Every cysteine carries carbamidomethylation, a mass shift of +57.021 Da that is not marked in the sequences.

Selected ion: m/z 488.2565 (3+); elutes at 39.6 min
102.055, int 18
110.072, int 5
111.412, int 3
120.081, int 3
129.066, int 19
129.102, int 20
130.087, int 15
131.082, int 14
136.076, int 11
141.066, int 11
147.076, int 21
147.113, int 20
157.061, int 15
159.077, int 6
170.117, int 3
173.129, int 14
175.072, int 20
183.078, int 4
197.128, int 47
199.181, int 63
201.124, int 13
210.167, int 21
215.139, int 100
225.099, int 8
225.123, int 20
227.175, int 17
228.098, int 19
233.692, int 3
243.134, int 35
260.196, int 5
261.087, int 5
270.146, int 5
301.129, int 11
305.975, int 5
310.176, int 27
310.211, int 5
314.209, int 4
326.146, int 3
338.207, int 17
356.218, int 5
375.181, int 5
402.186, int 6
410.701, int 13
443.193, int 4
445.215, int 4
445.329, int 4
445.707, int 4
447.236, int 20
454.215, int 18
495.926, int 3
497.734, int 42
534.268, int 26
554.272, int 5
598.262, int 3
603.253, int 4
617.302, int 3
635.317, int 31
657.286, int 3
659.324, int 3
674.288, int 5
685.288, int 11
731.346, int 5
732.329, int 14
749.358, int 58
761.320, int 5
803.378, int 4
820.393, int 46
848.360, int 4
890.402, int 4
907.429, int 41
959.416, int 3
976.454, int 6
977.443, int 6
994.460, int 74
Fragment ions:
215.139	a2
994.460	y9
199.181	int. LL-CO
749.358	y6
820.393	y7
497.734	y9 2+
907.429	y8
243.134	b2
635.317	y5
310.176	y2
534.268	y4
147.076	y2-NH3 2+
175.072	int. SS
147.113	y1
129.102	y1-H2O
225.123	b2-H2O
447.236	y3
102.055	a1
454.215	y8 2+
227.175	int. LL
338.207	b3-H2O
130.087	y1-NH3
157.061	int. SS-H2O
173.129	int. IS-CO
131.082	int. SA-CO
732.329	y6-NH3
410.701	y7 2+
201.124	int. IS
301.129	int. HY
136.076	immonium Y
141.066	int. SA-H2O
225.099	int. SH
976.454	y9-H2O
159.077	int. SA
402.186	y7-NH3 2+
554.272	y10 2+
110.072	immonium H
731.346	y6-H2O
356.218	b3
375.181	y6 2+
314.209	int. LIS
445.707	y8-NH3 2+
890.402	y8-NH3
445.215	y8-H2O 2+
617.302	y5-H2O
326.146	int. TSH
ID: ELLISSANTSHYK
Confidence: confident
Precursor error: +0.9 ppm; Share of listed intensity explained: 82%; Species: Clostridioides difficile; Precursor neutral mass: 1461.748 Da

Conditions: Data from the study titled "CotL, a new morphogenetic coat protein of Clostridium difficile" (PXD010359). Organism: Clostridioides difficile 630. Sample conditions: strain: 630; material: spores; extract: total spore proteins, urea 8 M. The proteins had been digested by trypsin. Which instrument and fragmentation? Q Exactive HF and HCD.